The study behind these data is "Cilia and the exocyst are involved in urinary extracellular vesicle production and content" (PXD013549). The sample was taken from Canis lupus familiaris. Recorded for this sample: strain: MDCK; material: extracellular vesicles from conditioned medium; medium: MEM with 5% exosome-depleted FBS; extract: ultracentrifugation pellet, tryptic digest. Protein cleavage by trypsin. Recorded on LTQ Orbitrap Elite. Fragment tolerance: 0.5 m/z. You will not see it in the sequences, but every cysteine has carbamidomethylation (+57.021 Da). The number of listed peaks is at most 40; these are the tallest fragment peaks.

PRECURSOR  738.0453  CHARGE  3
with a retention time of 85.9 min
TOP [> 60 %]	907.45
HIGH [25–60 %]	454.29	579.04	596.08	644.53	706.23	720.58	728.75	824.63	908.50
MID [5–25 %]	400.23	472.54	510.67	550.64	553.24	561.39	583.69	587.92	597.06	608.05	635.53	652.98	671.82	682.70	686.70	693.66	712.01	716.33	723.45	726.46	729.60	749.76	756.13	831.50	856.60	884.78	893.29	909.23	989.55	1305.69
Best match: EANIHHFIETLPEKYNTR
Posterior probability: 0.90
Modified residues: none; Monoisotopic mass: 2211.1073 Da; Error: +3.1 ppm; Explained intensity: 47%; Bond coverage: 7 of 17; Residues whose order the peaks leave open: E1-I4, I8-E9, T10-L11, P12-K14, Y15-R18
Matched peaks: 907.45 -> y(7), 454.29 -> y(7)^2, 824.63 -> y(13)^2, 644.53 -> b(11)-H2O^2, 908.50 -> y(7) isotope, 553.24 -> y(4), 587.92 -> b(10)-H2O^2, 561.39 -> y(9)^2, 893.29 -> y(14)^2, 682.70 -> y(11)^2, 831.50 -> b(7)-H2O, 756.13 -> y(12)^2, 1305.69 -> b(11), 400.23 -> a(4)